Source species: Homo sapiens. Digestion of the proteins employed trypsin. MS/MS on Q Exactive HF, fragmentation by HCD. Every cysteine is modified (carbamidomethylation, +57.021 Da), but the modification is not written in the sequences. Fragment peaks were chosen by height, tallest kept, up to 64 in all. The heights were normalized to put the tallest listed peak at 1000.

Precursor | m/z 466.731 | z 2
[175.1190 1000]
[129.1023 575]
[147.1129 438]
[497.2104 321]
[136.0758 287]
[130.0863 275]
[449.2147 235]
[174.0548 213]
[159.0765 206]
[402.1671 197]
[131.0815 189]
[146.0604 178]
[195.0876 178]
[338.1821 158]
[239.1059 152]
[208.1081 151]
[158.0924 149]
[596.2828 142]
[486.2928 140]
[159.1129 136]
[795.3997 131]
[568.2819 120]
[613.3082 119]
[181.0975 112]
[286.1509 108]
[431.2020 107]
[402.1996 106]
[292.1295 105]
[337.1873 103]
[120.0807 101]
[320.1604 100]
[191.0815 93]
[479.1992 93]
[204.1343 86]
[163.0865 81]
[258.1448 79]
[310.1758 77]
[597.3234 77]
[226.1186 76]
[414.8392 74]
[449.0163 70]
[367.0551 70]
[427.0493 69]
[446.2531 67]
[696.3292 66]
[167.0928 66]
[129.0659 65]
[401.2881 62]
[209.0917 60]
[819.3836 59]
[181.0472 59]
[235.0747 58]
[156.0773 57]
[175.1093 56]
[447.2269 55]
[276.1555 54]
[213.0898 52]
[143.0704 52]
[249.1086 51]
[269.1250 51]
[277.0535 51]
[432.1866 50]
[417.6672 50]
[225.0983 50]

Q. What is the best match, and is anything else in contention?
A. HGSSQVW(kyn)K
Confidence in the match: highly likely

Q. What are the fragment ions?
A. 129.1023 y1-H2O, 130.0863 y1-NH3, 147.1129 y1, 167.0928 a2, 195.0876 b2, 249.1086 b5^2+, 320.1604 y2-NH3, 337.1873 y2, 402.1996 internal SSQV, 479.1992 b5-H2O, 497.2104 b5, 568.2819 a6, 596.2828 b6, 795.3997 y7

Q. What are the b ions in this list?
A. b2, b5 and b6.